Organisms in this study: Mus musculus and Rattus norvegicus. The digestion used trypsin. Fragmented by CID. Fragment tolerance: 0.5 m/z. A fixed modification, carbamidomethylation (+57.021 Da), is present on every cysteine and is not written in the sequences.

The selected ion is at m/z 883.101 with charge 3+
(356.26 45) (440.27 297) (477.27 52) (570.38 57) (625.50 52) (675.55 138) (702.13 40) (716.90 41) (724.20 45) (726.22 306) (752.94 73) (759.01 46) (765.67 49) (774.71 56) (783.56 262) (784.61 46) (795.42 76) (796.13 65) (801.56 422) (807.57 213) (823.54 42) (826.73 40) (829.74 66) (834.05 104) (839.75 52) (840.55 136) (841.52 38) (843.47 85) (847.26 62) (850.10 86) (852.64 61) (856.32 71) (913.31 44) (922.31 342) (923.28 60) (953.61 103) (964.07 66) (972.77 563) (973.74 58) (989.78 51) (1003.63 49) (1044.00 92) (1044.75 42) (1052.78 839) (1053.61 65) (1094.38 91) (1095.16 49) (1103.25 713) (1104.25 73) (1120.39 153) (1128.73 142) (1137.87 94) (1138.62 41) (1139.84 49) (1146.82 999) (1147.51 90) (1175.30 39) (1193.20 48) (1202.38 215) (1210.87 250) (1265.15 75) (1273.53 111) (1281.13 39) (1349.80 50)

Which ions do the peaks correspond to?
- y4, 440.27
- y6 +GK, 625.50
- y8 +NT, 840.55
- y9 +L, 953.61
- y9++, 477.27
- y10 +W, 1139.84
- y10++, 570.38
- y12 +PL, 1349.80
- y12++, 675.55
- y14++ +DT, 783.56
- y16++ +NY, 922.31
- y17++ +T, 972.77
- y18++ +C, 1052.78
- y19++ +T, 1103.25
- y20++ +S, 1146.82
- y21++ +Q, 1210.87
- y21+++, 807.57
- b3 +LNQ, 356.26
- y8-NH3, 823.54
- y20-H2O++, 1137.87
- y13++ or y7, 726.22
- y18-NH3++ or y18-H2O++, 1044.00
- y19-H2O++ or y19-NH3++, 1094.38
- y8 isotope, 841.52

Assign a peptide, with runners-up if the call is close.
LNQSTCTNYDTPLWLNTGKPPAR
Certainty: firm